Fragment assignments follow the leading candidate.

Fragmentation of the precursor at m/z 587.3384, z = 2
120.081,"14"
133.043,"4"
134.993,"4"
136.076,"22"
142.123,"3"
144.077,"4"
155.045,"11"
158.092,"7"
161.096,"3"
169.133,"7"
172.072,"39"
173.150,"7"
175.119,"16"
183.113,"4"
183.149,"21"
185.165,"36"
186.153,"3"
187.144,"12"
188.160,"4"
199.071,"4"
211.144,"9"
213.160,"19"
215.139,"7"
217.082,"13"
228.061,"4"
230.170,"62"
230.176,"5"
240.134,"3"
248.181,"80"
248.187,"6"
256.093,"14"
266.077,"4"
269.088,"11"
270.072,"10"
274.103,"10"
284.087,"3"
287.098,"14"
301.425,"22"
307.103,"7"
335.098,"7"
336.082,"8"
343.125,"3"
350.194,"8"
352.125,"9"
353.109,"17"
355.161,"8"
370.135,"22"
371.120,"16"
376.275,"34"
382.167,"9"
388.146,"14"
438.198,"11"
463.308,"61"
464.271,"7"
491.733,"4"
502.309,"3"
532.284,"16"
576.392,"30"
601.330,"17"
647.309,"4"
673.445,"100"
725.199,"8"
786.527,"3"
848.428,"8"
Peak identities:
376.275  y1 +K(+229.16)
463.308  y2 +S
576.392  y3 +L
673.445  y4 +P
786.527  y5 +L
172.072  b2 +NG
287.098  b3 +D
388.146  b4 +T
155.045  b2-NH3
269.088  b3-H2O
270.072  b3-NH3
370.135  b4-H2O
371.120  b4-NH3
144.077  a2
256.093  GDT-H2O internal
274.103  GDT internal
230.170  whole tag
Likeliest peptide: NGDTLPLSK(+229.16) (99%)
Mods: a TMT 6/10/11-plex tag on K9 | Monoisotopic mass: 1172.6604 Da | Bonds covered: 7 of 8 | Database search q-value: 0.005 | From protein: U3 small nucleolar RNA-associated protein 4 homolog (Utp4, Q8R2N2) | Precursor neutral mass: 1172.662 Da | Order not fixed by the main ion series: N1-G2

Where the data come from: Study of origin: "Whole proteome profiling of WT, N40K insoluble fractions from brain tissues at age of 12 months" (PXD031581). The sample was sourced from Mus musculus. Sample details: run type: fraction series; material: hippocampus; time: 12 months of age; extract: RIPA-insoluble fraction (8 M urea, 2% SDS); tmt mix: wild type and N40K transgenic; fraction: 32. The protease here was trypsin. The measurements used Q Exactive HF as the mass spectrometer and HCD for fragmentation.